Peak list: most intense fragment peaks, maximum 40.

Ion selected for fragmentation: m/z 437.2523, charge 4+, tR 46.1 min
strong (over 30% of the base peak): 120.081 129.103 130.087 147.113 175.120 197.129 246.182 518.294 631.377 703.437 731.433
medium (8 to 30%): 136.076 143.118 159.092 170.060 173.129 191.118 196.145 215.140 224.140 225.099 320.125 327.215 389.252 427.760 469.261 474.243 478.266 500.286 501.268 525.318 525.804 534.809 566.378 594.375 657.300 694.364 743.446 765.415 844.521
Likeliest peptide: LGLRPGIHHSLFGDVK
Probability: 90%
Mods: none; Formula: C80H128N24O20; Calculated monoisotopic mass: 1744.9737 Da; Error: +3.7 ppm; Intensity explained: 44%; Bonds covered: 6 of 15; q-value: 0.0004; Protein match: Melanoma-associated antigen D2 (MAGED2, Q9UNF1); Protein's organism: Homo sapiens; Stretches of unproven order: L1-G6, I7-H8, L11-D14
Annotated peaks:
| m/z | ion |
|---|---|
| 120.081 | immonium F |
| 129.103 | y1-H2O+ |
| 130.087 | y1-NH3+ |
| 143.118 | a2+ |
| 147.113 | y1+ |
| 246.182 | y2+ |
| 320.125 | internal FGD |
| 327.215 | internal GLR |
| 525.804 | b10-H2O++ |
| 534.809 | b10++ |
| 566.378 | a6+ |
| 594.375 | b6+ |
| 765.415 | y7+ |
| 844.521 | b8+ |

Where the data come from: The sample material stems from Homo sapiens. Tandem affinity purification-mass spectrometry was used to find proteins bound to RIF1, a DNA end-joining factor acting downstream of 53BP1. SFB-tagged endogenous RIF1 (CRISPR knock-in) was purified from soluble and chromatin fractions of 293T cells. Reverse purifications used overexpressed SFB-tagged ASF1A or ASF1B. The sample: strain: HEK293T; material: cells; genotype: SFB tag knock-in at endogenous RIF1 N-terminus; treatment: bait: SFB-RIF1; extract: soluble fraction, tandem affinity purification. The peptides result from digestion with trypsin. The mass spectrometer used was Q Exactive HF, with HCD as the fragmentation method.